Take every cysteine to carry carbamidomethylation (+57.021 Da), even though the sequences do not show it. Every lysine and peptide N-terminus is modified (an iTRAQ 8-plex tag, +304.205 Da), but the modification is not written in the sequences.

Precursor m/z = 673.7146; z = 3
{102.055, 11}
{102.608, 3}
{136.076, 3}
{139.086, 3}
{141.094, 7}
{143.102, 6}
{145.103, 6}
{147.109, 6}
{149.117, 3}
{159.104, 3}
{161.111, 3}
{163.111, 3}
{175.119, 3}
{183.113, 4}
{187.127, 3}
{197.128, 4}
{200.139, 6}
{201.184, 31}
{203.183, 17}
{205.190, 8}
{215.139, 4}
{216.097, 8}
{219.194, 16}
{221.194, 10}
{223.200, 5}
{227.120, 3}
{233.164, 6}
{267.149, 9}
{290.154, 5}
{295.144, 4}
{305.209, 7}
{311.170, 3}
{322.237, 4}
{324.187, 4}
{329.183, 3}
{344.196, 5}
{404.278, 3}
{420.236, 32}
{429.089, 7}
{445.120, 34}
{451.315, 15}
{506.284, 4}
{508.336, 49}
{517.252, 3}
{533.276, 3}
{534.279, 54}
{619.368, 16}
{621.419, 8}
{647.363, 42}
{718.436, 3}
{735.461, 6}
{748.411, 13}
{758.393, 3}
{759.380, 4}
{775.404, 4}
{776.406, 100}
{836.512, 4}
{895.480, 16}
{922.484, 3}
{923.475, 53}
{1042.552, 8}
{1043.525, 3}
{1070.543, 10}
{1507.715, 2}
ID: DNLEFFLTNLGK
Assignment confidence: 99%
PTMs: only the fixed ones | Elemental formula: C79[13C]14H147N21[15N]2O26 | Explained intensity: 68% | Backbone bonds with an ion: 11 of 11 | From protein: Fatty acid synthase (Fasn, P12785) | Location: 791-802 | Measured neutral mass: 2018.122 Da | Order not shown by the fragments: none
Annotation: 102.055 = immonium E, 197.128 = int LT-H2O, 215.139 = int LT, 216.097 = int TN, 267.149 = int FF-CO, 295.144 = int FF, 305.209 = tag ion, 311.170 = int LTN-H2O, 329.183 = int LTN, 420.236 = b1, 451.315 = y1, 506.284 = a2, 508.336 = y2, 517.252 = b2-NH3, 534.279 = b2, 619.368 = a3, 621.419 = y3, 647.363 = b3, 718.436 = y4-NH3, 735.461 = y4, 748.411 = a4, 758.393 = b4-H2O, 759.380 = b4-NH3, 776.406 = b4, 836.512 = y5, 895.480 = a5, 923.475 = b5, 1042.552 = a6, 1070.543 = b6

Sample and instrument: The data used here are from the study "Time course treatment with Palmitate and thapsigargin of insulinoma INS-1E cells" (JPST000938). organism=Rattus rattus. Experimental condition: material: INS-1E insulinoma cells; strain: INS-1E. Cleaved with trypsin. The peptide ions were fragmented by HCD; the mass spectrometer was LTQ Orbitrap Velos.